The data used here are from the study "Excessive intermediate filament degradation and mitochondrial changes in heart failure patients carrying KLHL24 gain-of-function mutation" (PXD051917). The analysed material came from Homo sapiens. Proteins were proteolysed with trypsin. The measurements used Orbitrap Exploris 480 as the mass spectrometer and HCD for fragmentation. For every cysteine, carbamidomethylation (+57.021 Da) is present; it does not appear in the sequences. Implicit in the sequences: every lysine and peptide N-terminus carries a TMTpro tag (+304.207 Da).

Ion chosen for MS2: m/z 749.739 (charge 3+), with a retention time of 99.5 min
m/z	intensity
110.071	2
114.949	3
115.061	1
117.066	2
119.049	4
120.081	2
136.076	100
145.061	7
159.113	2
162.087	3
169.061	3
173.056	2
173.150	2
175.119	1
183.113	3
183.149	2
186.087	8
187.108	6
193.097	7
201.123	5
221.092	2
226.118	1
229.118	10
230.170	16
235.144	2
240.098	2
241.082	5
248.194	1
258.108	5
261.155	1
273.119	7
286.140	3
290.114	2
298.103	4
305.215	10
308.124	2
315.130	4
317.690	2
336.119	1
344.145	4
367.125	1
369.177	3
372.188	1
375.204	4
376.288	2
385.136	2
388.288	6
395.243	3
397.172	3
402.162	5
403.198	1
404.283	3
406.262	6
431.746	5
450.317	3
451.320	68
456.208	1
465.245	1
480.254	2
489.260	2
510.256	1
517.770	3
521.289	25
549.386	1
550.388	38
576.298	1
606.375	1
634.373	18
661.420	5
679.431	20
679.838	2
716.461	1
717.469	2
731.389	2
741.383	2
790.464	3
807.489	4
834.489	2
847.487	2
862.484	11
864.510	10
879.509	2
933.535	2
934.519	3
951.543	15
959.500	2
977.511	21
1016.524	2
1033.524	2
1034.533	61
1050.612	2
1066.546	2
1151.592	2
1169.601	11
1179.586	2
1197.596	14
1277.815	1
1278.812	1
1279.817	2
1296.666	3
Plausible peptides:
#1 TDLDLDGYVSGQEVK | confident
Modifications: only the fixed ones | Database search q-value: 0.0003 | Protein match: Epidermal growth factor receptor substrate 15-like 1 (EPS15L1, Q9UBC2) | Organism: Homo sapiens
Peak annotations:
117.07 internal SG-CO
136.08 Y immonium
145.06 internal SG
159.11 internal VS-CO
173.06 internal DG
186.09 internal GQ
187.11 internal VS
193.10 internal GY-CO
201.12 internal DL-CO
221.09 internal GY
229.12 internal DL
240.10 internal QE-H2O
258.11 internal QE
273.12 internal SGQ
286.14 internal LDG
305.22 intact tag
315.13 internal GQE
336.12 internal DGY
344.15 internal DLD
372.19 internal VSGQ
395.24 y4-H2O^2
402.16 internal SGQE
406.26 b1
451.32 y1
521.29 b2
550.39 y2
606.38 a3
634.37 b3
661.42 y3-H2O
679.43 y3
731.39 b4-H2O
790.46 y4-NH3
807.49 y4
834.49 a5
847.49 y5-NH3
862.48 b5
864.51 y5
933.54 y6-H2O
934.52 y6-NH3
951.54 y6
959.50 b6-H2O
977.51 b6
1016.52 b7-H2O
1034.53 b7
1050.61 y7
1169.60 a8
1179.59 b8-H2O
1197.60 b8
1296.67 b9